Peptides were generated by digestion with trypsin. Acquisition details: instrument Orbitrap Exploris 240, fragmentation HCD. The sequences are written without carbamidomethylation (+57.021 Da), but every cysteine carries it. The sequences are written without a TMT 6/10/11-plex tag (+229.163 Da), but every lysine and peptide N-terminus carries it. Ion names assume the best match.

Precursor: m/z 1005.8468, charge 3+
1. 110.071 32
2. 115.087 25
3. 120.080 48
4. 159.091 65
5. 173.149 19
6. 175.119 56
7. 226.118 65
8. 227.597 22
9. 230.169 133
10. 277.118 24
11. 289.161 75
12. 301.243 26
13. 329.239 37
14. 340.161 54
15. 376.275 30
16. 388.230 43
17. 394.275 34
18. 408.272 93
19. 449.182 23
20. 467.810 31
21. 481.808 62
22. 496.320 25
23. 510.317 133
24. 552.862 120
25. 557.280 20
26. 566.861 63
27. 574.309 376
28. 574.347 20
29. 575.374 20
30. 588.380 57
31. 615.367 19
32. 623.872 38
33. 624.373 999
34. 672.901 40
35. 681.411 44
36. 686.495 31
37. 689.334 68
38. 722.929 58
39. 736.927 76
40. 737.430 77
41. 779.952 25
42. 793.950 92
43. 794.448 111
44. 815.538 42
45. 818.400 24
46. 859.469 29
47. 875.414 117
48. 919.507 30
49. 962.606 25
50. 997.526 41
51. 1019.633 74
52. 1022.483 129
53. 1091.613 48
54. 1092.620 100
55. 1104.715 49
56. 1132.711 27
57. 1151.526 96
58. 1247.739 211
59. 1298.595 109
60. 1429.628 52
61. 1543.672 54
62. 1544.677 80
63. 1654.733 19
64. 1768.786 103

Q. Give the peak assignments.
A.
ion	m/z
imm F	120.080
imm W	159.091
y1	175.119
internal PQ	226.118
cleaved tag	230.169
internal EF	277.118
y3	289.161
a1	301.243
b1	329.239
internal PQN	340.161
y4	388.230
b3(2+)	408.272
internal FWD	449.182
b4(2+)	481.808
b5(2+)	510.317
y5-NH3	557.280
b6(2+)	566.861
y5	574.309
b7-H2O(2+)	615.367
b7(2+)	624.373
b8(2+)	672.901
b2	686.495
y6	689.334
b9(2+)	736.927
b9(2+) 13C	737.430
b10(2+)	793.950
b10(2+) 13C	794.448
b3	815.538
b11(2+)	859.469
y7	875.414
b4	962.606
b13(2+)	997.526
b5	1019.633
y8	1022.483
a6	1104.715
b6	1132.711
y9	1151.526
b7	1247.739
y10	1298.595
y11	1429.628
y12	1543.672
y12 13C	1544.677
y14	1768.786

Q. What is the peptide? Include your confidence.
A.
1. VKEFGIDPQNMFEFWDWVGGR [99%]

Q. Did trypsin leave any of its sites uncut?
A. 1 (after K2).

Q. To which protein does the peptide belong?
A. Glucose-6-phosphate isomerase (Gpi, P06745), residues 253 to 273.

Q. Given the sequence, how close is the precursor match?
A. The calculated m/z comes out at 1005.8458, for an error of +1.0 ppm.

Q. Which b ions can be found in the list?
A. b1, b2, b3, b4, b5, b6, b7, b8, b9, b10, b11 and b13.